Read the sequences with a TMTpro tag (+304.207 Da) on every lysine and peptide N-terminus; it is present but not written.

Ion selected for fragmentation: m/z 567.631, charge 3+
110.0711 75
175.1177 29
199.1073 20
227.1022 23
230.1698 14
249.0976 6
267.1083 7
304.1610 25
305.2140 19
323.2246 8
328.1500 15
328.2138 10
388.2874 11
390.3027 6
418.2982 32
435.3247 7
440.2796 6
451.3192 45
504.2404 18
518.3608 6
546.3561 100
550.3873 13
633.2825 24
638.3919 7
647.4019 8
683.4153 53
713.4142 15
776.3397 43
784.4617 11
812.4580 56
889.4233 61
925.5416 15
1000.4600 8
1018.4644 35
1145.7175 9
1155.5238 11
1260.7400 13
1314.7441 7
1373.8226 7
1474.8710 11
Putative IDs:
* IQHELE(me)EAEER | 45%
* LQHELE(me)EAEER | 45%
These differ only by I and L, which have the same mass.
Observed mass: 1699.871 Da
Explained peaks (first sequence):
b2	546.3561
imm(H)	110.0711
y7	889.4233
b4	812.4580
b3	683.4153
y6	776.3397
y8	1018.4644
b1	418.2982
y1	175.1177
y2	304.1610
y5	633.2825
tag ion	305.2140
y4	504.2404
b5	925.5416
a4	784.4617
y9	1155.5238
y8-H2O	1000.4600
HE internal	267.1083
a2	518.3608
HE-H2O internal	249.0976
a1	390.3027

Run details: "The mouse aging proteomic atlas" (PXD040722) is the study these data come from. Species of origin: Mus musculus. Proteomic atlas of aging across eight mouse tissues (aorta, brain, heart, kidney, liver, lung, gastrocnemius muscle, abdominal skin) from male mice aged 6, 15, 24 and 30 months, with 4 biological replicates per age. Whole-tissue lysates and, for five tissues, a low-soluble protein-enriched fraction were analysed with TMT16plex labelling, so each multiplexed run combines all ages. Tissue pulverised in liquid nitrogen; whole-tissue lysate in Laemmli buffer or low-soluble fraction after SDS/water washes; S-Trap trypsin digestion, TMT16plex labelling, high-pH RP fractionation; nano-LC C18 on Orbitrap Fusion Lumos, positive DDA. The sample: strain: C57BL/6J; genotype: wild type; mixed in run: ages 6, 15, 24 and 30 months. The protease used was trypsin. Tandem mass spectra were obtained on Orbitrap Fusion Lumos.